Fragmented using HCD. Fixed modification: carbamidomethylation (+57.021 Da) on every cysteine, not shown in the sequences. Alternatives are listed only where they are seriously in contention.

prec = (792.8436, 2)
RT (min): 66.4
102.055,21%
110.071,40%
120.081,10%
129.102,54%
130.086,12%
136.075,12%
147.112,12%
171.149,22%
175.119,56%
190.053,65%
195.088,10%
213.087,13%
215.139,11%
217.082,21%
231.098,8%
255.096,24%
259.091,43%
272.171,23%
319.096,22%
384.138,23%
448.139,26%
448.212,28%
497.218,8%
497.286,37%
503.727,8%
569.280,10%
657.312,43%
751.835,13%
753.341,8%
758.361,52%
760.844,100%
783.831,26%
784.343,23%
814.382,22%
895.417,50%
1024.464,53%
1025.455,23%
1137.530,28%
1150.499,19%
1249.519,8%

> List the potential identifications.
[Acetyl]-M[Oxidation]EEIEHTCPQPR
How sure: confident
Runners-up: none close

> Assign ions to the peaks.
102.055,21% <immonium E>
110.071,40% <immonium H>
120.081,10% <?>
129.102,54% <?>
130.086,12% <?>
136.075,12% <?>
147.112,12% <?>
171.149,22% <?>
175.119,56% <y1>
190.053,65% <b1>
195.088,10% <?>
213.087,13% <?>
215.139,11% <?>
217.082,21% <?>
231.098,8% <internal EE-CO>
255.096,24% <b2-CH4SO>
259.091,43% <internal EE>
272.171,23% <y2>
319.096,22% <b2>
384.138,23% <b3-CH4SO>
448.139,26% <b3>
448.212,28% <y7++>
497.218,8% <?>
497.286,37% <y4>
503.727,8% <y8-H2O++>
569.280,10% <y9++>
657.312,43% <y5>
751.835,13% <?>
753.341,8% <?>
758.361,52% <y6>
760.844,100% <precursor-CH4SO++>
783.831,26% <precursor-H2O++>
784.343,23% <?>
814.382,22% <?>
895.417,50% <y7>
1024.464,53% <y8>
1025.455,23% <?>
1137.530,28% <?>
1150.499,19% <?>
1249.519,8% <b10-CH4SO>

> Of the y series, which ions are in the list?
y1, y2, y4, y5, y6, y7, y8 and y9.

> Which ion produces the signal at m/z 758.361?
Assignment for m/z 758.361: y6, i.e. the last 6 residues (TCPQPR), charge 1+.